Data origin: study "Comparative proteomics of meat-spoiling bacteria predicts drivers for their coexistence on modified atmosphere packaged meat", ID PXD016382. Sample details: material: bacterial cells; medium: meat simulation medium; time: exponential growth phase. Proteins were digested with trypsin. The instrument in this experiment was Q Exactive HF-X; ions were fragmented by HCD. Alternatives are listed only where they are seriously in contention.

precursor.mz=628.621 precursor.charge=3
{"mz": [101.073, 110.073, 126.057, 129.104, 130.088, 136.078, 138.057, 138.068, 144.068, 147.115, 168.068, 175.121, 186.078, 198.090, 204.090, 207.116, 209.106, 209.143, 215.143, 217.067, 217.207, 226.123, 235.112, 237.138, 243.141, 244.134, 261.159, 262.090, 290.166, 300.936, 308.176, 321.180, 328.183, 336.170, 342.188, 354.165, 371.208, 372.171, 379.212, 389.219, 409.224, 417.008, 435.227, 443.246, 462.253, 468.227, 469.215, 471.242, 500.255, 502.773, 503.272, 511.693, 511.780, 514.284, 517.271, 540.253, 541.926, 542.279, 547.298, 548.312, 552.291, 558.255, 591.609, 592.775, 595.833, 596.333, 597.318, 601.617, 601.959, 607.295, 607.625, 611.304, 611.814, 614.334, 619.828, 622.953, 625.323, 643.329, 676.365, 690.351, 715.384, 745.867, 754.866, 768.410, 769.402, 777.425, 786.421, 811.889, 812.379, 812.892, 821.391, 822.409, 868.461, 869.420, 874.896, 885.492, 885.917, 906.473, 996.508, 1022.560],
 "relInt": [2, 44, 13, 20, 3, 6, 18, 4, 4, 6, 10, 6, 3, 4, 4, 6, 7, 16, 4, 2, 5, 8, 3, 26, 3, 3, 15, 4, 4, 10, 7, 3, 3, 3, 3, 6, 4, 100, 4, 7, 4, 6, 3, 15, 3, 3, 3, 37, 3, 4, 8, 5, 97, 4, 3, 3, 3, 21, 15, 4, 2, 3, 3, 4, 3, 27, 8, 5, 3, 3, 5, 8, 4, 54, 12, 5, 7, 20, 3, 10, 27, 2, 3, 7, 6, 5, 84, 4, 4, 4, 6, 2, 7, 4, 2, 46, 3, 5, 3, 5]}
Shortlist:
1) M(+15.99)NNESEEKETQLNSSK, very likely
PTMs: oxidation on M1
Chemical formula: C73H122N22O34S
Calculated monoisotopic mass: 1882.8215 Da
Intensity explained: 9%
Peak identities: y1+ = 147.115; y3+ = 321.180; y4+ = 435.227; y5+ = 548.312; y6+ = 676.365; y7+ = 777.425; y7++ = 389.219; y8+ = 906.473; y12++ = 690.351; y13++ = 754.866; y14++ = 811.889; b2+ = 262.090; y1-H2O+ = 129.104; y1-NH3+ = 130.088; y13-H2O++ = 745.867; b2-CH4SO+ = 198.090; prec-NH3+++ = 622.953; Imm-Q = 101.073
Further peaks fit a co-eluting peptide: YAHVATPQQNK, charge 2, m/z 628.83; its peaks: b2+ = 235.112; y2+ = 261.159; b3+ = 372.171; b4+ = 471.242; b5+ = 542.279; y5+ = 614.334; b6+ = 643.329; y6+ = 715.384; y7+ = 786.421; y8+ = 885.492; b9+ = 996.508